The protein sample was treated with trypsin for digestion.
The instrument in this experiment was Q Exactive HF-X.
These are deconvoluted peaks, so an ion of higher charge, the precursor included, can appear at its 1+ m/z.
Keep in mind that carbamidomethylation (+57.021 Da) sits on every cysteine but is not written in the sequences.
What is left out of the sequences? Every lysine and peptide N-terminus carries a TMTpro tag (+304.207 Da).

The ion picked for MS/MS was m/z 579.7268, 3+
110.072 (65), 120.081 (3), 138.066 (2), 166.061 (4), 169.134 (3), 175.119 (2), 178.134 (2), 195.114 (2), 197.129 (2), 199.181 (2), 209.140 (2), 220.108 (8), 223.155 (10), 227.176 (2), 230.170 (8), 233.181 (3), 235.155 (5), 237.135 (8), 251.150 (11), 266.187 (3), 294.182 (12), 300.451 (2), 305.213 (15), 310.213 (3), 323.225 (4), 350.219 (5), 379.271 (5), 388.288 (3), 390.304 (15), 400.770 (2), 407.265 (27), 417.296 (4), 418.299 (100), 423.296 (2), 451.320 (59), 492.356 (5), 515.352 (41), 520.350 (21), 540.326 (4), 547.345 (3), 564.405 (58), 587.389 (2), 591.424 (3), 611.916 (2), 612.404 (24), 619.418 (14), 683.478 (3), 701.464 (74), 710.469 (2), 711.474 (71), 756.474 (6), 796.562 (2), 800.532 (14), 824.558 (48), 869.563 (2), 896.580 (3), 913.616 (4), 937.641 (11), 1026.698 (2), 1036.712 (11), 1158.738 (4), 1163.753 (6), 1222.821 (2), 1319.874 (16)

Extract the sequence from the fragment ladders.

The precursor at m/z 579.7268 with charge 3+ has a neutral mass of 1736.159 Da.

y series, read from the C-terminus, beginning at water plus a proton (19.018):
y1 451.320: +432.302 = K(+304.21)
y2 564.405: +113.085 = L/I
y3 701.464: +137.059 = H
y4 800.532: +99.068 = V
y5 913.616: +113.084 = L/I
y6 1026.698: +113.082 = L/I
y8 1222.821: +196.123 = a gap consistent with P + V
y9 1319.874: +97.053 = P
Gap from the last y ion to MH+: 417.29 = L/I with the terminal +304.21

Start at 1.007 (a proton) and follow the b series from the N-terminus:
b1 418.299: +417.292 = L/I with the terminal +304.21
b2 515.352: +97.053 = P
b3 612.404: +97.052 = P
b4 711.474: +99.070 = V
b5 824.558: +113.084 = L/I
b6 937.641: +113.083 = L/I
b7 1036.712: +99.071 = V
Gap between the last b ion and the whole peptide (MH+, less water): 682.44 = unidentified residues

Record: peptide LPPVLLVHLK, matched; mass 1736.157 Da, calculated. Telling L from I takes more than these masses.

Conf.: high
What each peak is: {"110.072": "H immonium", "169.134": "PV-CO internal", "195.114": "PP internal", "197.129": "PV internal", "199.181": "LL-CO internal", "209.140": "VH-CO internal", "223.155": "HL-CO internal", "227.176": "LL internal", "237.135": "VH internal", "251.150": "HL internal", "294.182": "PPV internal", "305.213": "tag ion", "310.213": "PVL internal", "350.219": "LVH internal", "390.304": "a1", "400.770": "y4^2", "407.265": "PPVL internal", "418.299": "b1", "423.296": "PVLL internal", "451.320": "y1", "515.352": "b2", "520.350": "PPVLL internal", "564.405": "y2", "587.389": "b8^2", "611.916": "y8^2", "612.404": "b3", "619.418": "PPVLLV internal", "683.478": "a4", "701.464": "y3", "711.474": "b4", "796.562": "a5", "800.532": "y4", "824.558": "b5", "913.616": "y5", "937.641": "b6", "1026.698": "y6", "1036.712": "b7", "1222.821": "y8", "1319.874": "y9"}